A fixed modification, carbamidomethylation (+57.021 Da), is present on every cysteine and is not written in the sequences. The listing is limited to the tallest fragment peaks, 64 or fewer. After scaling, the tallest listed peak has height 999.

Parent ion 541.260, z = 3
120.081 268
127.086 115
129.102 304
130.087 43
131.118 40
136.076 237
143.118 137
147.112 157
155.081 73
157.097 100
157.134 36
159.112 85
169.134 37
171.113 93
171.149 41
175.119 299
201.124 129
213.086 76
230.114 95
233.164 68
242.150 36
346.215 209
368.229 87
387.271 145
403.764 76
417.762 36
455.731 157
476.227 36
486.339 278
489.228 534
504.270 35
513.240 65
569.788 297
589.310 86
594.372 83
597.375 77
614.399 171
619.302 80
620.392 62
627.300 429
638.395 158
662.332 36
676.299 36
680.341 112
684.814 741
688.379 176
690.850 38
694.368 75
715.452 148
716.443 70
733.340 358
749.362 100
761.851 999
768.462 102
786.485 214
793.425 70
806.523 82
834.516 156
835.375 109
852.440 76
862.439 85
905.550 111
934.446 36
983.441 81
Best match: VGPEDVDRVDMAYR - 0.85
Elemental formula: C68H108N20O24S | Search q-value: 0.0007 | Order taken from the database: E4-V6, R8-Y13
Annotated peaks: a(2) 129.102, imm. Y 136.076, b(2) 157.097, y(1) 175.119, y(7)^2+ 455.731, y(12)^3+ 489.228, y(8)^2+ 513.240, y(11)-NH3^2+ 676.299, y(11)^2+ 684.814, y(12)^2+ 733.340, y(13)^2+ 761.851

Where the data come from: Protein digestion was performed with trypsin. The instrument used was Q Exactive HF.